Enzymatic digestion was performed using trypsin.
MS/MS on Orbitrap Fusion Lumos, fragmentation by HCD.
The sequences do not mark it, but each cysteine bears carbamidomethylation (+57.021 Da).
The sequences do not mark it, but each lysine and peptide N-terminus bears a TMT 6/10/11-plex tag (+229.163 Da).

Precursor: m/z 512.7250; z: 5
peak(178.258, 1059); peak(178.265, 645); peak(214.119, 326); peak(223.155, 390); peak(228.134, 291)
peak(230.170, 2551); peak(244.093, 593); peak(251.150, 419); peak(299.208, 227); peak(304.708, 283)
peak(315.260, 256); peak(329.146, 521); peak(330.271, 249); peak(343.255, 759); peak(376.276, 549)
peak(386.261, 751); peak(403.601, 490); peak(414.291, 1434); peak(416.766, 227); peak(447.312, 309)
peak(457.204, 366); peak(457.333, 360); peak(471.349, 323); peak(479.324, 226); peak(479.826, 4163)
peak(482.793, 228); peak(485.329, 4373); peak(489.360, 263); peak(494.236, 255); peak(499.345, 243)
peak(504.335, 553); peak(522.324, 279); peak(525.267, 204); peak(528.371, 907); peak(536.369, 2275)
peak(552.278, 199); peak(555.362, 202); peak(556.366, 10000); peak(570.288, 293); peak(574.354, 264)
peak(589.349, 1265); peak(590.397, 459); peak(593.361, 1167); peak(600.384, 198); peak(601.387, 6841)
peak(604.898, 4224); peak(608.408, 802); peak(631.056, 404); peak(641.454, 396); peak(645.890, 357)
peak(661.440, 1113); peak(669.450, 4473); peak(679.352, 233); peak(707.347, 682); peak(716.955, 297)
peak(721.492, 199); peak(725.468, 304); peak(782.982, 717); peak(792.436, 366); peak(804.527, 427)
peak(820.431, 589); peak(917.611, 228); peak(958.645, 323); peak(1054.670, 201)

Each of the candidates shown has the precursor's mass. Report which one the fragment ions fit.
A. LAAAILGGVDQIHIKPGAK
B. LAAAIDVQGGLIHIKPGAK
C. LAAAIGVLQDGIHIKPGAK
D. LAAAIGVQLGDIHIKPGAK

LAAAILGGVDQIHIKPGAK, labeled A.

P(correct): 99%
Peak labels: 214.12 is int AAA, 223.16 is int IH-CO, 228.13 is int LGG, 230.17 is intact tag, 244.09 is int DQ, 251.15 is int IH, 315.26 is a1, 329.15 is int GGVD, 343.26 is b1, 376.28 is y1, 403.60 is y7^3, 414.29 is b2, 447.31 is y2, 457.33 is a3, 471.35 is int IK, 479.83 is y5^2, 485.33 is b3, 494.24 is int DQIH, 504.34 is y3, 522.32 is y10^3, 528.37 is a4, 536.37 is y6^2, 556.37 is b4, 574.35 is y12^3, 593.36 is y13^3, 601.39 is y4, 604.90 is y7^2, 608.41 is int HIK, 631.06 is y14^3, 641.45 is a5, 661.44 is y8^2, 669.45 is b5, 716.96 is y9-NH3^2, 721.49 is int IHIK, 725.47 is y9^2, 782.98 is y10^2, 958.65 is y5